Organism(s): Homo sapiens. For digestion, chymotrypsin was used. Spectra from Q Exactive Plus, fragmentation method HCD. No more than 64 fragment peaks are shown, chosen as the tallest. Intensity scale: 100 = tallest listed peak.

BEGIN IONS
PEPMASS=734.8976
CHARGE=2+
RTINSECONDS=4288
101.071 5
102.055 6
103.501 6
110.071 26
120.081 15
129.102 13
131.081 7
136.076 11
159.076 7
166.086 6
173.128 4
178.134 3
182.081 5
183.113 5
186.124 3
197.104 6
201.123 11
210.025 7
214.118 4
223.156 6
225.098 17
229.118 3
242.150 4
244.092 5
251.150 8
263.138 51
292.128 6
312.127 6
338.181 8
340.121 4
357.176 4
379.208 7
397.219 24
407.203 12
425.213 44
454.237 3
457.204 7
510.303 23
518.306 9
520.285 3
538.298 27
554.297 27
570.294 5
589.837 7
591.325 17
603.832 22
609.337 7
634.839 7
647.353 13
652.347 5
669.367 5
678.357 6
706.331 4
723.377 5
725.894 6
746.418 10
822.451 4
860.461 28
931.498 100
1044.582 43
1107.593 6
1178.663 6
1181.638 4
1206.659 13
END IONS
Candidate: LSSHIANVERVPF - 0.99
Molecular formula: C66H105N19O19
Explained intensity: 84%
Precursor neutral mass: 1467.781 Da
Ions assigned: 102.06 = immonium E, 110.07 = immonium H, 120.08 = immonium F, 166.09 = y1, 173.13 = a2, 183.11 = b2-18, 186.12 = NV-28 internal, 197.10 = SH-28 internal, 201.12 = b2, 214.12 = NV internal, 223.16 = HI-28 internal, 225.10 = SH internal, 229.12 = VE internal, 251.15 = HI internal, 263.14 = y2, 312.13 = SSH internal, 338.18 = SHI internal, 397.22 = a4, 407.20 = b4-18, 425.21 = b4, 510.30 = a5, 518.31 = y4, 520.29 = b5-18, 538.30 = b5, 554.30 = b10(2+), 591.33 = y10(2+), 603.83 = b11(2+), 609.34 = b6, 634.84 = y11(2+), 647.35 = y5, 678.36 = y12(2+), 723.38 = b7, 725.89 = parent-18(2+), 746.42 = y6, 822.45 = b8, 860.46 = y7, 931.50 = y8, 1044.58 = y9, 1107.59 = b10, 1178.66 = a11, 1181.64 = y10, 1206.66 = b11